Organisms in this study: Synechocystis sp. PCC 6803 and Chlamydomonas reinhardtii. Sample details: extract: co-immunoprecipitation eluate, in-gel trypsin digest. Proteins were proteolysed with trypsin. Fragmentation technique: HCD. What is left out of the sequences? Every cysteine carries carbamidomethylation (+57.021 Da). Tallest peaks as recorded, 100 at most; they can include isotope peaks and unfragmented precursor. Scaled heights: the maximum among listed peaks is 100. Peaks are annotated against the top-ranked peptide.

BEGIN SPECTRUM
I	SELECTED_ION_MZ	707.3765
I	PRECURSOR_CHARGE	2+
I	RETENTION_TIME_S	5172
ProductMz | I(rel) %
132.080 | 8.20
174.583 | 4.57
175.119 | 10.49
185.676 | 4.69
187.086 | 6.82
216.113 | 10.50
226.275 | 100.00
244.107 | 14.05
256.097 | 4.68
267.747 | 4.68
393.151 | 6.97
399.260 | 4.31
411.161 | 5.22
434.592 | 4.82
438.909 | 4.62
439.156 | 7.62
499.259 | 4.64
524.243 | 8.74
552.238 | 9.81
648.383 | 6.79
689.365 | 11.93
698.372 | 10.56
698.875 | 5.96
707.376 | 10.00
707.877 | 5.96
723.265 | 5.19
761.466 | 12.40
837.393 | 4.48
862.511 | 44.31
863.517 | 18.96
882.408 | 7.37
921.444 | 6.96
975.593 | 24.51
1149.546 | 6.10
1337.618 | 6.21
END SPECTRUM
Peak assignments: 175.12: y1 +R | 648.38: y5 | 761.47: y6 +L | 862.51: y7 +T | 975.59: y8 +L | 439.16: b4 | 552.24: b5 +L | 411.16: a4 | 524.24: a5 | 698.37: p-18^2 | 707.38: p^2 | 698.88: p-18^2+i | 707.88: p^2+i | 863.52: y7+i
ID: EGDHLTLLNVFR
P(correct): 90%
Formula: C63H100N18O19
Theoretical neutral mass: 1412.7412 Da
Explained intensity: 44%
Backbone bonds with an ion: 5 of 11
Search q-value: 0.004
Species: Chlamydomonas reinhardtii
Observed mass: 1412.738 Da